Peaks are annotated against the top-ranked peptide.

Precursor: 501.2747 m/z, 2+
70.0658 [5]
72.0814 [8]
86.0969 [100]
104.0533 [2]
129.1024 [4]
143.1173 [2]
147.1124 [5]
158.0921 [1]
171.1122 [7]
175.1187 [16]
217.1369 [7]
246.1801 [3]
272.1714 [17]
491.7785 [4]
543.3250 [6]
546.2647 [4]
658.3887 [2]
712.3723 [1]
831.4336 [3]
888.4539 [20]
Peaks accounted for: 175.12 -> y1+ +R, 272.17 -> y2+ +P, 831.43 -> y7+, 888.45 -> y8+ +G, 171.11 -> b2+ +LG, 546.26 -> b5+ +EVM(+15.99), 158.09 -> y1-NH3+, 712.37 -> b7-H2O+, 143.12 -> a2+, 70.07 -> immonium P, 72.08 -> immonium V, 86.10 -> immonium L/I, 104.05 -> immonium M
Hits:
1) LGEVM(+15.99)ALPR [85%]
2) IGGNEWVVK [10%]
More than one peptide fits the precursor and some of the fragments.
Calculated monoisotopic mass: 1000.5376 Da
Share of listed intensity explained: 86%
Bonds covered: 5 of 8
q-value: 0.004
Species: Pseudomonas putida
Order not fixed by the main ion series: E3-M5, A6-L7

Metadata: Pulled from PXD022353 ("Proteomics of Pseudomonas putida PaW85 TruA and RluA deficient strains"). The origin of the sample is Pseudomonas putida KT2440. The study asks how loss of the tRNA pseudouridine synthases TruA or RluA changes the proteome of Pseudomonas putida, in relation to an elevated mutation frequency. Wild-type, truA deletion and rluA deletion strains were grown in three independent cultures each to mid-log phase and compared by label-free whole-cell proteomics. The digestion used trypsin. The instrument used was LTQ Orbitrap XL.